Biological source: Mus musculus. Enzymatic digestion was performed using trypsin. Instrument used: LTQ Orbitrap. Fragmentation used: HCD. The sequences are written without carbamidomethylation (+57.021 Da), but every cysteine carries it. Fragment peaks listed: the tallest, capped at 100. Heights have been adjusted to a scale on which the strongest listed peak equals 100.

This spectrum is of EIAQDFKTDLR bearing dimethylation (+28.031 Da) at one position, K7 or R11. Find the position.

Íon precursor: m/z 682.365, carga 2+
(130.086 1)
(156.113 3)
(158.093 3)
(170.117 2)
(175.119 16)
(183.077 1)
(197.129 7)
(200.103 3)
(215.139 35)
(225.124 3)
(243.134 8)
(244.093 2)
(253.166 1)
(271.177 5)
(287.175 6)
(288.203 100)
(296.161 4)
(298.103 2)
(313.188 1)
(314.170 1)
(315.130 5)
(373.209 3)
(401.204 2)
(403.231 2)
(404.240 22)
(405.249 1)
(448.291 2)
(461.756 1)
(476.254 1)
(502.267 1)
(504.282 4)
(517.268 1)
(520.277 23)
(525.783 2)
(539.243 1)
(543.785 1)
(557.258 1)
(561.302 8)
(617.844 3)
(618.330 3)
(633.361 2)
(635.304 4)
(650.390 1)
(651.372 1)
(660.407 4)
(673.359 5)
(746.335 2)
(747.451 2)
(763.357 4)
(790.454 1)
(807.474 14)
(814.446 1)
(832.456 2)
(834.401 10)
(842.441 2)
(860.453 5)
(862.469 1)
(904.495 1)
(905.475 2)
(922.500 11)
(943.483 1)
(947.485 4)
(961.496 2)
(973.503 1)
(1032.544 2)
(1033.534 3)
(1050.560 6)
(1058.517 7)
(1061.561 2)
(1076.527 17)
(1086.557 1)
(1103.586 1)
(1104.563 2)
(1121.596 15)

The modified site is K7, giving EIAQDFK(me2)TDLR. Putting the modification on K7 matches y1 at 175.119, y2 at 288.203 and b9 at 1076.527; putting it on R11 does not.

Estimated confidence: very likely
What each peak is:
m/z 158.09: y1-NH3
m/z 175.12: y1
m/z 200.10: int(AQ)
m/z 215.14: a2
m/z 225.12: b2-H2O
m/z 243.13: b2
m/z 244.09: int(QD)
m/z 271.18: y2-NH3
m/z 288.20: y2
m/z 296.16: b3-H2O
m/z 313.19: int(IAQ)
m/z 314.17: b3
m/z 315.13: int(AQD)
m/z 373.21: int(K(me2)TD)
m/z 403.23: y3
m/z 404.24: y6(2+)
m/z 405.25: int(FK(me2)T)
m/z 461.76: y7(2+)
m/z 504.28: y4
m/z 517.27: y8-NH3(2+)
m/z 520.28: int(DFK(me2)T)
m/z 525.78: y8(2+)
m/z 539.24: b5-H2O
m/z 557.26: b5
m/z 561.30: y9(2+)
m/z 617.84: y10(2+)
m/z 660.41: y5
m/z 673.36: prec-H2O(2+)
m/z 790.45: y6-NH3
m/z 807.47: y6
m/z 832.46: a7
m/z 842.44: b7-H2O
m/z 860.45: b7
m/z 904.50: y7-H2O
m/z 905.48: y7-NH3
m/z 922.50: y7
m/z 943.48: b8-H2O
m/z 961.50: b8
m/z 1032.54: y8-H2O
m/z 1033.53: y8-NH3
m/z 1050.56: y8
m/z 1058.52: b9-H2O
m/z 1076.53: b9
m/z 1103.59: y9-H2O
m/z 1104.56: y9-NH3
m/z 1121.60: y9